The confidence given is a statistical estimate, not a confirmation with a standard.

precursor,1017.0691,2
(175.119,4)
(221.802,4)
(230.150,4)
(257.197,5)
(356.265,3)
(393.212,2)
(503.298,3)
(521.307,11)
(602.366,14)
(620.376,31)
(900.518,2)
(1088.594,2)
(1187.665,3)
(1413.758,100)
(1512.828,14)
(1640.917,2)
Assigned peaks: 175.119 = y1, 230.150 = int TK, 257.197 = int KK, 356.265 = int KKV, 393.212 = b3, 503.298 = b4-H2O, 521.307 = b4, 602.366 = b5-H2O, 620.376 = b5, 900.518 = y8, 1088.594 = y10, 1187.665 = y11, 1413.758 = y13, 1512.828 = y14, 1640.917 = y15
Candidate: YTKKVPQ(deam)VSTPTLVEVSR [90%]
Modifications: deamidation on Q7
Elemental formula: C91H153N23O29
Precursor error: +1.6 ppm
Matched intensity: 98%
Bond coverage: 7 of 17
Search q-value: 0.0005
From protein: Albumin (ALB, P02768)
Protein's organism: Homo sapiens
Neutral mass: 2032.124 Da
Residues the ladder does not order: Y1-K3, P6-Q7, S9-T10, P11-S17

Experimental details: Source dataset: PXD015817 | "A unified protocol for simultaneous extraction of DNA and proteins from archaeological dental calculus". The sample was obtained from Homo sapiens. Conditions of this sample: material: archaeological dental calculus. The proteins were cleaved with trypsin. Instrument used: Q Exactive.